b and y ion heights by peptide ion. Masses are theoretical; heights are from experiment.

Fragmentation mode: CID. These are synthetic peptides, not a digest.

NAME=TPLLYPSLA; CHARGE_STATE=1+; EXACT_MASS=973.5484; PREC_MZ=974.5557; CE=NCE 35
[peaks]
[290.171, 1] y3
[312.192, 4] b3
[387.224, 30] y4
[425.276, 16] b4
[550.287, 33] y5
[588.339, 100] b5
[663.371, 11] y6
[685.392, 4] b6
[772.424, 10] b7
[776.455, 2] y7
[873.508, 2] y8
[885.508, 85] b8
END

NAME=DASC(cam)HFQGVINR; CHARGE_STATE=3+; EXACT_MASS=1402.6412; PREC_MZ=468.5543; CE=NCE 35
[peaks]
[175.119, 1] y1
[187.071, 7] b2
[201.627, 1] y3 2+
[251.161, 1] y4 2+
[274.103, 2] b3
[279.672, 1] y5 2+
[286.100, 1] b5 2+
[289.162, 2] y2
[343.701, 1] y6 2+
[359.634, 1] b6 2+
[402.246, 15] y3
[417.235, 3] y7 2+
[423.664, 5] b7 2+
[434.134, 1] b4
[452.174, 2] b8 2+
[485.764, 4] y8 2+
[501.314, 6] y4
[501.709, 6] b9 2+
[558.251, 14] b10 2+
[558.336, 14] y5
[565.780, 9] y9 2+
[571.193, 1] b5
[609.296, 100] y10 2+
[615.272, 1] b11 2+
[644.814, 1] y11 2+
[686.394, 1] y6
[718.261, 1] b6
[833.463, 1] y7
[846.320, 1] b7
[903.341, 1] b8
[970.522, 1] y8
[1002.410, 1] b9
[1115.494, 1] b10
END

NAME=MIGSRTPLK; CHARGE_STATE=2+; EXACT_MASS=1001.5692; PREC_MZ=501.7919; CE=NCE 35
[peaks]
[147.113, 3] y1
[245.132, 11] b2
[260.197, 1] y2
[302.153, 2] b3
[323.671, 1] b6 2+
[351.219, 1] y6 2+
[357.250, 8] y3
[372.197, 2] b7 2+
[379.730, 12] y7 2+
[389.185, 1] b4
[428.739, 2] b8 2+
[436.272, 18] y8 2+
[458.297, 3] y4
[545.286, 3] b5
[614.398, 3] y5
[646.334, 11] b6
[701.430, 4] y6
[743.387, 4] b7
[758.452, 100] y7
[856.471, 36] b8
[871.536, 9] y8
END